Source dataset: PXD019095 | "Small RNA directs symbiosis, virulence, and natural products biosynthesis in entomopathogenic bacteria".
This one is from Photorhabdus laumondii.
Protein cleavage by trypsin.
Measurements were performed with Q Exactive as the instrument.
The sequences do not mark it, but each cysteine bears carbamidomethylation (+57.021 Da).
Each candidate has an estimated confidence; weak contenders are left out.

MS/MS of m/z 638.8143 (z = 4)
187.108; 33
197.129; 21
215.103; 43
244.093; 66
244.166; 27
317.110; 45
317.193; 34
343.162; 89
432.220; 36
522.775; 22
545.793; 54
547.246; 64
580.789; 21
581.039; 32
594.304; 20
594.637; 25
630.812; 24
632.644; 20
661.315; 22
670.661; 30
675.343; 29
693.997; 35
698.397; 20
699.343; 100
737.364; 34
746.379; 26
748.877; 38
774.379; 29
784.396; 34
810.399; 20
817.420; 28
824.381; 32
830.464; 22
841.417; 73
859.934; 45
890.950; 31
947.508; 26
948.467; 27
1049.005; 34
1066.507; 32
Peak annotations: y3 at 317.193, y4 at 432.220, y5 at 547.246, y6 at 675.343, y7 at 746.379, y8 at 817.420, y10++ at 522.775, y12++ at 630.812, y13++ at 699.343, y14++ at 748.877, y15++ at 784.396, y16++ at 841.417, y17++ at 890.950, y17+++ at 594.304, y18++ at 948.467, y18+++ at 632.644, y19+++ at 670.661, y20++ at 1049.005, y21+++ at 737.364, b2 at 215.103, b3 at 343.162, a2 at 187.108, internal DQ at 244.093, internal SND at 317.110, y17+++ isotope at 594.637
Candidates, best first:
- VDQLSNDVNAVHTDVQAAKDDAAR 0.99
Modifications: none; Share of listed intensity explained: 70%; Taxon: Photorhabdus laumondii; Observed mass: 2551.228 Da